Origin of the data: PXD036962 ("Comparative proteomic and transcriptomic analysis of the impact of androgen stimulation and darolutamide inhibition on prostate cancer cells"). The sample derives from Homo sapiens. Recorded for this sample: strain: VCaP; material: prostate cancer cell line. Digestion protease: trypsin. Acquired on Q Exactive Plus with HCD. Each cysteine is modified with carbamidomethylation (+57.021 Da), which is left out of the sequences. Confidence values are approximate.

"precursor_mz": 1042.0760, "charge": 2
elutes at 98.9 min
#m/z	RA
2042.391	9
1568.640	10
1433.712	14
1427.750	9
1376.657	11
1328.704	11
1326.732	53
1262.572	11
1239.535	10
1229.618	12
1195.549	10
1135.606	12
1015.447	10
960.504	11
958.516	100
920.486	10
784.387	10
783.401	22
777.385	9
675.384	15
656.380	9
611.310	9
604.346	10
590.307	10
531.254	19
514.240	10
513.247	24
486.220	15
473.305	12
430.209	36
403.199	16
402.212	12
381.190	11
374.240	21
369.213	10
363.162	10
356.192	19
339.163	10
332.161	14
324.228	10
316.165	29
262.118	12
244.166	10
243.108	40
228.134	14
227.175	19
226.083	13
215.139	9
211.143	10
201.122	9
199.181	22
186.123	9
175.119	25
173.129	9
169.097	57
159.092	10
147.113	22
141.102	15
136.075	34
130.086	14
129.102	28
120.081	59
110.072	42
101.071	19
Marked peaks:
* 120.081 = Imm-F
* 129.102 = y1-H2O
* 130.086 = y1-NH3
* 147.113 = y1
* 159.092 = Imm-W
* 199.181 = a2
* 227.175 = b2
* 316.165 = internal PAF
* 324.228 = b3
* 369.213 = internal PTGI
* 374.240 = y3
* 430.209 = internal PAFN
* 473.305 = y4
* 486.220 = internal PWAM
* 531.254 = internal PAFNT
* 604.346 = y5
* 656.380 = b6
* 675.384 = y6
* 920.486 = y17-NH3++
* 958.516 = y8
* 1326.732 = y12
Proposed peptide: LLPAFNTPTGIPWAMVNLK
Certainty: secure, 99%
Theoretical neutral mass: 2082.1336 Da; Mass error: +1.8 ppm; Intensity explained: 45%; Bonds covered: 10 of 18; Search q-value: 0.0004; From protein: Mannosyl-oligosaccharide 1,2-alpha-mannosidase IB (MAN1A2, O60476); Residues: 298-316; Stretches of unproven order: A4-N6, P8-I11, P12-W13, N17-L18